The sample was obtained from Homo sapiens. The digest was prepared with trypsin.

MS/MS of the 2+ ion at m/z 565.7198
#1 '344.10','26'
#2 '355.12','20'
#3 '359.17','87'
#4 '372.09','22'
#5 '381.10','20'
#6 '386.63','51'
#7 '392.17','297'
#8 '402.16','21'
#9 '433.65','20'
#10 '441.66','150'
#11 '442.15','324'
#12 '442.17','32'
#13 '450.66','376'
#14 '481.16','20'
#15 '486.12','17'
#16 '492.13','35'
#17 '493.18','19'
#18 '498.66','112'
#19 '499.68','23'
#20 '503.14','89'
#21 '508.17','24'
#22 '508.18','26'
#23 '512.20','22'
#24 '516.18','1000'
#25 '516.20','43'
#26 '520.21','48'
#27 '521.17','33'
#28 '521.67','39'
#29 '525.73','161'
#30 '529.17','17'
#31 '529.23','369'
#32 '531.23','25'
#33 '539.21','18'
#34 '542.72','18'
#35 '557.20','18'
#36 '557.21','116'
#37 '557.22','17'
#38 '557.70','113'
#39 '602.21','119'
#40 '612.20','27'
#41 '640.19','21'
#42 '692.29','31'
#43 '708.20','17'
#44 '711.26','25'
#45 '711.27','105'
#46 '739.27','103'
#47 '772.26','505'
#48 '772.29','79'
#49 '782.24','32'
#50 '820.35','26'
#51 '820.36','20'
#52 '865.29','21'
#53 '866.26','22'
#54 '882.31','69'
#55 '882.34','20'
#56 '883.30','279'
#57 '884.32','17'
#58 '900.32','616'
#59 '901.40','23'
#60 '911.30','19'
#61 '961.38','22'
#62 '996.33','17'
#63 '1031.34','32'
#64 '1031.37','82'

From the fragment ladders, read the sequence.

Precursor m/z 565.7198 at 2+ works out to 1129.425 Da neutral mass.

The y series is read from the C-terminus and starts from water plus a proton (19.018):
y? 392.17: +373.15 = a gap, not read here
y? 529.23: +137.06 = H
y? 772.26: +243.03 = Y(+79.97)
y? 900.32: +128.06 = Q
y? 1031.37: +131.05 = M
MH+ exceeds the last y ion by 99.06, corresponding to V

b ions in order from the N-terminus, measured from a proton (1.007):
b? 359.17: +358.16 = a gap, not read here
b? 602.21: +243.04 = Y(+79.97)
b? 739.27: +137.06 = H
Between the last b ion and the whole peptide (MH+ - H2O): 373.15 = a gap, not read here

Result: VMQY[Phospho]H<gap 373.15>, incomplete where a mass is shown.

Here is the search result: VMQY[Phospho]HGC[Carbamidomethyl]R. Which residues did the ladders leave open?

373.15 Da is GC[Carbamidomethyl]R, whose residues add up to 373.153.
Whole peptide: calculated 1129.420 Da, measured 1129.425.

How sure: confident
Assigned peaks:
y7^2 516.18
y6 900.32
y5 772.26
y6^2 450.66
y4 529.23
y6-NH3^2 442.15
y3 392.17
y6-NH3 883.30
b4 602.21
parent-NH3^2 557.21
a5 711.27
b5 739.27
b3 359.17
y7 1031.37
y5^2 386.63
y4-NH3 512.20
internal Y[Phospho]H 381.10